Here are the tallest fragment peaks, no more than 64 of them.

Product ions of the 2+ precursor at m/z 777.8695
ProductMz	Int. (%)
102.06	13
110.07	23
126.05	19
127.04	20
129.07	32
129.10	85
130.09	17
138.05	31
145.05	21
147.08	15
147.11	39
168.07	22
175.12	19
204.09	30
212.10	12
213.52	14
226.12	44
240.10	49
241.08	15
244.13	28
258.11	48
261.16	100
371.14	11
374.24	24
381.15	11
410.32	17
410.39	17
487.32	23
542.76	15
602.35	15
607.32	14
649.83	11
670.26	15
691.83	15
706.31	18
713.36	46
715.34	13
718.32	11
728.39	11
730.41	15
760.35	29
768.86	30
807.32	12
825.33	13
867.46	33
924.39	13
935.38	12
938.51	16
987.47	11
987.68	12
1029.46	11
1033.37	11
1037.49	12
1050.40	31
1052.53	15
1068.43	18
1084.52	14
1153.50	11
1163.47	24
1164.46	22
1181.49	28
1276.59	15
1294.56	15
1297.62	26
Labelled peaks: y_1+ +K = 147.11, y_2+ +N = 261.16, y_3+ +I = 374.24, y_4+ +L = 487.32, y_5+ +D = 602.35, y_6+ +Q = 730.41, y_7+ +H = 867.46, y_8+ +A = 938.51, y_9+ +N = 1052.53, y_11+ +MN = 1297.62, b_2+ +EQ = 258.11, b_7+ = 825.33, b_9+ +QD = 1068.43, b_10+ +L = 1181.49, b_11+ +I = 1294.56, y_1-H2O+ = 129.10, y_1-NH3+ = 130.09, y_2-NH3+ = 244.13, b_2-H2O+ = 240.10, b_2-NH3+ = 241.08, b_3-H2O+ = 371.14, b_6-H2O+ = 670.26, b_7-H2O+ = 807.32, b_8-H2O+ = 935.38, b_9-H2O+ = 1050.40, b_10-H2O+ = 1163.47, b_10-NH3+ = 1164.46, b_11-H2O+ = 1276.59, a_1+ = 102.06, a_10+ = 1153.50, parent-H2O++ = 768.86, int(HQD) = 381.15, H immonium = 110.07
Putative IDs:
1. EQMNNAHQDLINK [0.99]
Error: -0.8 ppm
Matched intensity: 59%
Precursor neutral mass: 1553.724 Da
Residues the ladder does not order: E1-Q2, M3-N4

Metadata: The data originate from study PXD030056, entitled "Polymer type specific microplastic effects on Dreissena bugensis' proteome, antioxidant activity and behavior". The sample was sourced from Dreissena rostriformis bugensis. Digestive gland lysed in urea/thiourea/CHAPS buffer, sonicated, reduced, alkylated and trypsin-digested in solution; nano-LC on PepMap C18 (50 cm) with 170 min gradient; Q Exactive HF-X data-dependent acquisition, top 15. The peptides come from proteins digested with trypsin. The mass spectrometer was Q Exactive HF-X.